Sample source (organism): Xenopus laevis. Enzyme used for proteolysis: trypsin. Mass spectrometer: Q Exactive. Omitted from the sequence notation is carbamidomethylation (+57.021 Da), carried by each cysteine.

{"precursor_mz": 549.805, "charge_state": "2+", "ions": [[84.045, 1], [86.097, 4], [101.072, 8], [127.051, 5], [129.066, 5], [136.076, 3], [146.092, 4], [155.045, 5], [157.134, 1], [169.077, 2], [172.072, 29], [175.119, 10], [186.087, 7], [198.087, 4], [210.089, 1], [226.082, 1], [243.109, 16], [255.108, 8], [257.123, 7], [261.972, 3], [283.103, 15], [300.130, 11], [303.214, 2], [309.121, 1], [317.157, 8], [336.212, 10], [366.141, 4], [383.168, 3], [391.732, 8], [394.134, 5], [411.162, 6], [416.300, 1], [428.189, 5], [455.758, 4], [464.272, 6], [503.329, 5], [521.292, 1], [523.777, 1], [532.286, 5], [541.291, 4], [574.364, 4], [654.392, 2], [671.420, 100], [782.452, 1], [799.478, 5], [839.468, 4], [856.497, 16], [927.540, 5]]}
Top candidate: GNAGQPASIKR
Certainty: near certain
Not ruled out: none in contention
Formula: C45H79N17O15
Calculated monoisotopic mass: 1097.5942 Da
Backbone bonds with an ion: 10 of 10
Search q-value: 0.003
Residues whose order the peaks leave open: none
Ion assignments: {"671.42": "y6", "172.07": "b2", "243.11": "b3", "856.50": "y8", "283.10": "b4-NH3", "300.13": "b4", "175.12": "y1", "336.21": "y6^2+", "101.07": "imm. Q", "391.73": "y7-NH3^2+", "186.09": "int NA", "257.12": "int AGQ", "411.16": "b5-NH3", "464.27": "y9^2+", "428.19": "b5", "927.54": "y9", "799.48": "y7", "503.33": "y4", "129.07": "int AG", "155.05": "b2-NH3", "541.29": "p-NH3^2+", "86.10": "imm. L/I", "574.36": "y5", "839.47": "y8-NH3", "455.76": "y9-NH3^2+", "654.39": "y6-NH3", "303.21": "y2", "226.08": "b3-NH3", "521.29": "y10^2+", "84.05": "imm. Q-NH3", "782.45": "y7-NH3", "416.30": "y3"}